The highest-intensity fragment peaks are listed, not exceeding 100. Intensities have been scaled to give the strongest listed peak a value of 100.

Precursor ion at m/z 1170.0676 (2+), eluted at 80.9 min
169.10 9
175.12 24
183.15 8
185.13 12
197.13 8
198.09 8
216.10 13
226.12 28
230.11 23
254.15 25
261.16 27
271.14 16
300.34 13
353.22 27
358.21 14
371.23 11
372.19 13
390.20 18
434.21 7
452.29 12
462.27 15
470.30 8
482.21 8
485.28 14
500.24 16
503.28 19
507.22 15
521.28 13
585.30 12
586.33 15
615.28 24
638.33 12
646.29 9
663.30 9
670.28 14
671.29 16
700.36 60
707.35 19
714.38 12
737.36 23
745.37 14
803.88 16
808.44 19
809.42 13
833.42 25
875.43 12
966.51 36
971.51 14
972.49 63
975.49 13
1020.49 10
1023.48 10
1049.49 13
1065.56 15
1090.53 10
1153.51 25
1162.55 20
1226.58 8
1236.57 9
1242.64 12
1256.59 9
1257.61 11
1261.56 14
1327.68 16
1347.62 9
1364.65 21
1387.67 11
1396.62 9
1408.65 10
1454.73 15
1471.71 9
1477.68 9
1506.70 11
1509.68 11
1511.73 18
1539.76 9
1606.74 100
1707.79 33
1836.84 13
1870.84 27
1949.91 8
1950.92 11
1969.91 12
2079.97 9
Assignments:
390.20: y3 +ENK
503.28: y4 +I
975.49: y8
1090.53: y9 +D
1506.70: y13
261.16: b2 +FL
833.42: b7
1049.49: b9 +SE
1364.65: b12 +ISD
1606.74: b14 +LE
803.88: b14 2+
1707.79: b15 +T
1836.84: b16 +E
1949.91: b17 +I
372.19: y3-H2O
1347.62: b12-NH3
1950.92: b17 13C
Proposed peptide: FLSRDVDSEISDLETEIENK
Chance of being right: 90%
Other candidates: none in contention
Precursor error: +1.3 ppm
Cleavages seen: 9 of 19
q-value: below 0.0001
Protein: Structural maintenance of chromosomes protein 6 (Smc6, Q924W5)
Position in protein: 665-684
Neutral mass: 2338.121 Da
Order not shown by the fragments: F1-L2, S3-D7, S8-E9, I10-S11, L13-E14, E18-K20

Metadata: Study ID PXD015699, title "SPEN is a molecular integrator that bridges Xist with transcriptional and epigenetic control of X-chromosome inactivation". The specimen is from Mus musculus. Conditions of this sample: material: nuclear extract; extract: GFP-trap immunoprecipitate. The digestion used trypsin. Instrument: Q Exactive HF-X (fragmentation by HCD).